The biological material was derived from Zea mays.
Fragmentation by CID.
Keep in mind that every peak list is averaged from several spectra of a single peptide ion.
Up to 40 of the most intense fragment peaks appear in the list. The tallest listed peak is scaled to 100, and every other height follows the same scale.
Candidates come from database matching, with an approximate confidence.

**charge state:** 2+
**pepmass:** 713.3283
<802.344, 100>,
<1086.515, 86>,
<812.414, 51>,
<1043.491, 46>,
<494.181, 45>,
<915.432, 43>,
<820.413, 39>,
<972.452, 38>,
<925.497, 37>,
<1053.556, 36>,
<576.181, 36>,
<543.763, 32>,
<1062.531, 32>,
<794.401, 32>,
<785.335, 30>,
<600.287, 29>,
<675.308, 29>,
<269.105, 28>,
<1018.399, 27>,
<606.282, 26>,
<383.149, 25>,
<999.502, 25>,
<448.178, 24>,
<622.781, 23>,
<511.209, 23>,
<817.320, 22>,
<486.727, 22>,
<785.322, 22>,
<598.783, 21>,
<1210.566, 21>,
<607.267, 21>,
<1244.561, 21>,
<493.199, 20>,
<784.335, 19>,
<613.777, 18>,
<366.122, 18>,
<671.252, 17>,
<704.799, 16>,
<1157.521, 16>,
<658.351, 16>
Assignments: [(269.105, "y2 +SY"), (383.149, "y3 +N"), (511.209, "y5 +GA"), (600.287, "b6"), (802.344, "b8 +SD"), (915.432, "b9 +I"), (972.452, "b10 +G"), (1043.491, "b11 +A"), (1157.521, "b12 +N"), (1244.561, "b13 +S"), (366.122, "y3-NH3"), (493.199, "y5-H2O"), (494.181, "y5-NH3"), (606.282, "y6-H2O"), (607.267, "y6-NH3"), (784.335, "b8-H2O"), (785.335, "b8-NH3"), (704.799, "precursor-NH3 2+")]
What it could be:
1. ILDGSNSDIGANSY (prob. 99%)
Chemical formula: C59H92N16O25 | Explained intensity: 46% | Bond coverage: 7 of 13 | Protein match: 4-hydroxy-7-methoxy-3-oxo-3,4-dihydro-2H-1,4-benzoxazin-2-yl glucoside beta-D-glucosidase 1, chloroplastic (GLU1, P49235) | Location: 118-131 | Protein's organism: Zea mays